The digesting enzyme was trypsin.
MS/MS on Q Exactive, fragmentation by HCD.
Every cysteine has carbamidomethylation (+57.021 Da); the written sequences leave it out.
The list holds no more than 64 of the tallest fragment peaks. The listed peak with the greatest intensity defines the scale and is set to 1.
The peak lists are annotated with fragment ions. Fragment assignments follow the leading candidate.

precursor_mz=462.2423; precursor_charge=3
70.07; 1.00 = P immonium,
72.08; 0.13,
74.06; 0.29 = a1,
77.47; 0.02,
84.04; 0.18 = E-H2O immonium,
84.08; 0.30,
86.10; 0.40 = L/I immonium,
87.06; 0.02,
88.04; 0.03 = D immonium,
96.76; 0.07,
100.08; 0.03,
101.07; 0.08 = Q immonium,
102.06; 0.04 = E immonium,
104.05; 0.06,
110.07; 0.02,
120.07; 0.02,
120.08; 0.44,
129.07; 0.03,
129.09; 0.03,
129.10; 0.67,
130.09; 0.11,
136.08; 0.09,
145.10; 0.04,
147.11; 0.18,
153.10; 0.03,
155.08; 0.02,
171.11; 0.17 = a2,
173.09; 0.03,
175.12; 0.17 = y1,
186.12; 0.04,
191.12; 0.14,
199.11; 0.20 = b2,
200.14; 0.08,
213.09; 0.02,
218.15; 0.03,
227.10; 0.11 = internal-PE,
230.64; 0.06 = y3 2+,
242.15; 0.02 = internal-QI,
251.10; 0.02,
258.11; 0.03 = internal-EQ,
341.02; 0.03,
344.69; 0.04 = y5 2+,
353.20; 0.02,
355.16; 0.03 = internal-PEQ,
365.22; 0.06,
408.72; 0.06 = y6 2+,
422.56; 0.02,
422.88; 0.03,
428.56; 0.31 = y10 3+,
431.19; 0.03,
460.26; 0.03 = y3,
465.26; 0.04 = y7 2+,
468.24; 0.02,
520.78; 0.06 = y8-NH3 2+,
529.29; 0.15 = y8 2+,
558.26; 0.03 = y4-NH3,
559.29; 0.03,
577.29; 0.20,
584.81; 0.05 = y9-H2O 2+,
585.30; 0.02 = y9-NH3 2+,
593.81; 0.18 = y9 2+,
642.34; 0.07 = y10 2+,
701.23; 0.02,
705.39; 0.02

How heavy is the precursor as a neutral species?
1383.705 Da, calculated as (m/z − 1.00728) × 3.

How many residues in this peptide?
The peptide is 11 residues long.

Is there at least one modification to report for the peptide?
No reportable modification.

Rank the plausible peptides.
TPEQIQLDRER [99%]
Likely co-fragmented peptide: FAKPDFAK (2+), giving y1 = 147.11; y2 = 218.15; y3 = 365.22; b5 = 559.29; y5 = 577.29; y6 = 705.39